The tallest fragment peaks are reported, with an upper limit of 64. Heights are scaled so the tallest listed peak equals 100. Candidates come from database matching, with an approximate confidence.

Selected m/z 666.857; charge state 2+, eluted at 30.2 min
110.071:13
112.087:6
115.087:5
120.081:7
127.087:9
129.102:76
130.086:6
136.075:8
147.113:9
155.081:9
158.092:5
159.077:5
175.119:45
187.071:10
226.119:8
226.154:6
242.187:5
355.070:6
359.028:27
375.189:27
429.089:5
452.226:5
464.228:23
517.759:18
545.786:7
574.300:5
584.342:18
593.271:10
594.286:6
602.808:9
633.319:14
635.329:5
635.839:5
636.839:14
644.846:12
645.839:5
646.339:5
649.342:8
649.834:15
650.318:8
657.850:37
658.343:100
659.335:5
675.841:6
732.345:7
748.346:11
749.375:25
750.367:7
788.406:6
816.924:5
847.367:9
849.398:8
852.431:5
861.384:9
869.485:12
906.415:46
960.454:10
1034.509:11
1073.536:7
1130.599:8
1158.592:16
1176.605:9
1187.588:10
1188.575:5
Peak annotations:
* 175.119 = y_1 +R
* 464.228 = y_4 +TGM
* 593.271 = y_5 +E
* 749.375 = y_6 +R
* 375.189 = y_6 2+
* 545.786 = y_9 2+ +LID
* 602.808 = y_10 2+ +N
* 584.342 = b_5
* 869.485 = b_7 +RE
* 1158.592 = b_10 +TGM
* 158.092 = y_1-NH3
* 732.345 = y_6-NH3
* 847.367 = y_7-NH3
* 960.454 = y_8-NH3
* 1073.536 = y_9-NH3
* 1187.588 = y_10-NH3
* 226.119 = b_2-NH3
* 1130.599 = a_10
* 657.850 = parent-H2O 2+
* 658.343 = parent-NH3 2+
* 159.077 = int(TG)
* 112.087 = Imm-R-NH3
Possible identities:
* KNLIDRETGMR | very high
Mods: none
Explained intensity: 47%
Cleavages seen: 6 of 10
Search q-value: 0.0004
Source protein: Desmoplakin (DSP, P15924)
Measured neutral mass: 1331.699 Da
Order not shown by the fragments: L3-D5, T8-M10

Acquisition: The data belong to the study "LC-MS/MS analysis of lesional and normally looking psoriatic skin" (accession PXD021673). organism=Homo sapiens. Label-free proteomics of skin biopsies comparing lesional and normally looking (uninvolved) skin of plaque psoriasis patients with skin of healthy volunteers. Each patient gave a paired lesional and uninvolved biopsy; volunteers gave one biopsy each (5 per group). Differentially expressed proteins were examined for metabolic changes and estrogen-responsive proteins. Recorded for this sample: material: healthy skin; clinical group: healthy volunteer. The proteins underwent trypsin digestion. The measurements used Q Exactive as the mass spectrometer and HCD for fragmentation.